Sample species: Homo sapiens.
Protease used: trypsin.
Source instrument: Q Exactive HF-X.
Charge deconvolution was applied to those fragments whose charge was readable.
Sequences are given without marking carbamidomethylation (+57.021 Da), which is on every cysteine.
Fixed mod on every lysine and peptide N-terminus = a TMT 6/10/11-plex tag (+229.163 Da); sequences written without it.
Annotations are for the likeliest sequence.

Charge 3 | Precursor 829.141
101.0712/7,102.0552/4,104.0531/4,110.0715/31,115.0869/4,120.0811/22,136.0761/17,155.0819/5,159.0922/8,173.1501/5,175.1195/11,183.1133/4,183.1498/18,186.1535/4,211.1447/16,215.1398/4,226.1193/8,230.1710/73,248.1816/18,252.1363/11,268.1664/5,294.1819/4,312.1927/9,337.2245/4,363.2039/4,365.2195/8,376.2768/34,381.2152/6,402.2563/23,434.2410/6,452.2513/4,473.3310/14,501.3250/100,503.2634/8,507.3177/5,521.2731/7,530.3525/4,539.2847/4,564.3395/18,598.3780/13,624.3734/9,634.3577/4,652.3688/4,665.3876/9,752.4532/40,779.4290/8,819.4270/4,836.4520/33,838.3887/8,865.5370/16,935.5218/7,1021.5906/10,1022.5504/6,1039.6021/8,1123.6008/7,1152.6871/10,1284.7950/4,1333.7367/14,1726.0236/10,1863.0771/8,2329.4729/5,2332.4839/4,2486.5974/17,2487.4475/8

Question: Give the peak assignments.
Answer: 376.28: y1 +K | 507.32: y2 +M | 564.34: y3 +G | 665.39: y4 +T | 779.43: y5 +N | 836.45: y6 +G | 935.52: y7 +V | 1022.55: y8 +S | 1123.60: y9 +T | 1333.74: y11 +PL | 402.26: b2 +TA | 501.33: b3 +V | 598.38: b4 +P | 752.45: b6 +PG | 865.54: b7 +L | 1039.60: b9 +SS | 1152.69: b10 +L | 381.22: y5-H2O++ | 819.43: y6-NH3 | 503.26: y8-NH3++ | 1021.59: b9-H2O | 473.33: a3 | 155.08: internal PG | 183.15: internal LP-CO | 211.14: internal LP | 215.14: internal LT | 252.14: internal PPG | 268.17: internal AVP | 294.18: internal VPP | 312.19: internal PLT | 365.22: internal AVPP | 452.25: internal PPGLS | 539.28: internal PPGLSS | 104.05: immonium M | 230.17: intact tag

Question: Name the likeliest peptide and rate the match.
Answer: {"TAVPPGLSSLPLTSVGNTGMK": "99%"}